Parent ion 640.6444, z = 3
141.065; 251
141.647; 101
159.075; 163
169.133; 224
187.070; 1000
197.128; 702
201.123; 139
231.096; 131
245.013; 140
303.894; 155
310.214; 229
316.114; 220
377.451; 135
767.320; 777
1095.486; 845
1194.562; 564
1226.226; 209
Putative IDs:
1. GEETPVIVGSALC(+119.00)ALEGR | 35%
Observed mass: 1918.911 Da
Fragment matches: 767.320 (y6), 1095.486 (y10), 1194.562 (y11), 187.070 (b2), 316.114 (b3), 159.075 (a2), 169.133 (int PV-CO), 197.128 (int PV), 231.096 (int ET), 310.214 (int PVI)

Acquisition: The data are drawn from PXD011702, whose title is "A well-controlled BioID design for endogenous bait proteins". The sample derives from Homo sapiens. The sample: strain: HCT116; material: cells; treatment: doxorubicin and biotin; dose: doxorubicin 1 µM; biotin 50 µM; time: 24 h; medium: McCoy's 5A with dialyzed FBS; extract: streptavidin enrichment of biotinylated proteins. Digested with trypsin. The spectra were recorded on Q Exactive. Peaks come from MaxQuant's processed lists, in which most multiply charged fragments are given as 1+.